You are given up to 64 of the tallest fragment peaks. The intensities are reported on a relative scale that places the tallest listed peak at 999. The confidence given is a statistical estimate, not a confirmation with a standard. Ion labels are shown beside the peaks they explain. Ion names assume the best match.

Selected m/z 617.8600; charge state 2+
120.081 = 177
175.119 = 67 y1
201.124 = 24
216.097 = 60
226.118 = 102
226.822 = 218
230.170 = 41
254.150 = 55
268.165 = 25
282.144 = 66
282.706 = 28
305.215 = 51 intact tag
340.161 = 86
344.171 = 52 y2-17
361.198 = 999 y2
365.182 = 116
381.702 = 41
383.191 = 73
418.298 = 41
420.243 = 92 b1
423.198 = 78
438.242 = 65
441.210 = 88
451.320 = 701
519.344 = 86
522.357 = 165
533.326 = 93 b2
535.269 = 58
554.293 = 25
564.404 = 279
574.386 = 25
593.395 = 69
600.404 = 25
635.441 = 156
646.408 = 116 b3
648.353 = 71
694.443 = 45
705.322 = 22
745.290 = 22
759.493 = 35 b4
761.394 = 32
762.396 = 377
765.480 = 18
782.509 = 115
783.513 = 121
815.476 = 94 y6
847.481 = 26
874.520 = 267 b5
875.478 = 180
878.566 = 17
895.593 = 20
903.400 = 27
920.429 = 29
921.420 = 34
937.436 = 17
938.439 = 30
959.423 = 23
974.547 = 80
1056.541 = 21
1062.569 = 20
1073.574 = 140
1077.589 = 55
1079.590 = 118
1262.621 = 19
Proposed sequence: (tmtpro)-DLLIDWR
Certainty: high
PTMs: a TMTpro tag on the N-terminus | Theoretical neutral mass: 1233.7042 Da | Intensity explained: 29% | Bond coverage: 6 of 6 | Stretches of unproven order: none
Probably mixed in: (tmtpro)-DDLNLVLATAAK(tmtpro) (3+), giving 451.320 is y1; 522.357 is y2; 535.269 is b2; 593.395 is y3; 648.353 is b3; 694.443 is y4; 762.396 is b4; 765.480 is y5; 875.478 is b5; 878.566 is y6; 974.547 is b6

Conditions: The digest was prepared with trypsin. Source instrument: Orbitrap Fusion Lumos.